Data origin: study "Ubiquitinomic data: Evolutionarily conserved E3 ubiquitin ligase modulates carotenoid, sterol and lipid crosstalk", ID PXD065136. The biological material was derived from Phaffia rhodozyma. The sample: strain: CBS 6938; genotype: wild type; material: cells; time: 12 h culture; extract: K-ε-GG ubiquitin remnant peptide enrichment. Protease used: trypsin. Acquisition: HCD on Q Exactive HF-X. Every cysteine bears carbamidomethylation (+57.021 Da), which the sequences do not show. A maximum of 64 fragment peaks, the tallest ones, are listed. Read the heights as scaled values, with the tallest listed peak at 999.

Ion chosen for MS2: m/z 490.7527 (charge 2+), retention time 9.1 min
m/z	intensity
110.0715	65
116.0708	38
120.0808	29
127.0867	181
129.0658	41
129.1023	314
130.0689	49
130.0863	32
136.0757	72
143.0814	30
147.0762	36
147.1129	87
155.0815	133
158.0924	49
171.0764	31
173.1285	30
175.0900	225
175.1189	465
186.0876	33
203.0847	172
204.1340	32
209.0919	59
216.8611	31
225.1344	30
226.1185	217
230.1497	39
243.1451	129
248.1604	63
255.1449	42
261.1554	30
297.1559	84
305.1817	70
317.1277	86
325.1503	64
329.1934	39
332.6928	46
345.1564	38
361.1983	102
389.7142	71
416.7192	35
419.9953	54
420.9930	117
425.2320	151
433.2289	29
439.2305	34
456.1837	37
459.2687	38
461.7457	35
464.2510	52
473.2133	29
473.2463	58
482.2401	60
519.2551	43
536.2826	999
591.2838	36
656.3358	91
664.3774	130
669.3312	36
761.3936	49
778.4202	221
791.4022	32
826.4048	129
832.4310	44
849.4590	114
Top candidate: MANKPYTR
Confidence: high
Mods: none
Formula: C42H69N13O12S
Intensity explained: 53%
Backbone bonds with an ion: 6 of 7
Order taken from the database: Y6-T7
Marked peaks: 175.1189 is y1, 439.2305 is y3, 536.2826 is y4, 664.3774 is y5, 332.6928 is y5^2, 778.4202 is y6, 389.7142 is y6^2, 849.4590 is y7, 425.2320 is y7^2, 203.0847 is b2, 317.1277 is b3, 158.0924 is y1-17, 519.2551 is y4-17, 761.3936 is y6-17, 832.4310 is y7-17, 416.7192 is y7-17^2, 175.0900 is a2, 482.2401 is prec-17^2, 186.0876 is AN internal, 243.1451 is NK internal, 136.0757 is imm(Y)